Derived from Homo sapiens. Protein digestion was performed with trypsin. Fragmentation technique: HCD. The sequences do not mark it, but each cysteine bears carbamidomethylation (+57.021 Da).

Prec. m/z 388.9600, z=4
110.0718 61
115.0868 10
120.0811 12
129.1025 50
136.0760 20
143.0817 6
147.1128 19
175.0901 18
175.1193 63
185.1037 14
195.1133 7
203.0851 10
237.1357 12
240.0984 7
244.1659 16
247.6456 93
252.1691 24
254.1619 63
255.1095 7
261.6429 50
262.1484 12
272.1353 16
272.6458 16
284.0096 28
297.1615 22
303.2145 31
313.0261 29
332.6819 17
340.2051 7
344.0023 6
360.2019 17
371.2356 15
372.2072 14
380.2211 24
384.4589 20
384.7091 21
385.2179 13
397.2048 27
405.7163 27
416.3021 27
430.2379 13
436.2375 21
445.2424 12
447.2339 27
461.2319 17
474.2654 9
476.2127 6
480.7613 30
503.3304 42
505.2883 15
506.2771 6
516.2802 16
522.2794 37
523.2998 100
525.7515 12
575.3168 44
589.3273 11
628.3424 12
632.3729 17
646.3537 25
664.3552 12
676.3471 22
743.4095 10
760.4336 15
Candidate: DRLHAAEQESLKR (confidence 99%)
Chemical formula: C64H109N23O22
Calculated mass: 1551.8118 Da
From protein: Alpha-1,3-mannosyl-glycoprotein 4-beta-N-acetylglucosaminyltransferase B (MGAT4B, Q9UQ53)
Position in protein: 48-60
Precursor neutral mass: 1551.811 Da
Fragment assignments: Imm-H (110.0718); int. AA-CO (115.0868); int. AA (143.0817); y1 (175.1193); y4++ (252.1691); b2-NH3 (255.1095); b4++ (261.6429); b2 (272.1353); b5++ (297.1615); y2 (303.2145); b6++ (332.6819); y12++++ (360.2019); y6-NH3++ (372.2072); precursor-H2O++++ (384.4589); precursor-NH3++++ (384.7091); b3 (385.2179); b7++ (397.2048); y3 (416.3021); y7-H2O++ (436.2375); y7++ (445.2424); b8++ (461.2319); y8++ (480.7613); y4 (503.3304); y9++ (516.2802); b4 (522.2794); b9++ (525.7515); y5 (632.3729); b6 (664.3552); y6-NH3 (743.4095); y6 (760.4336)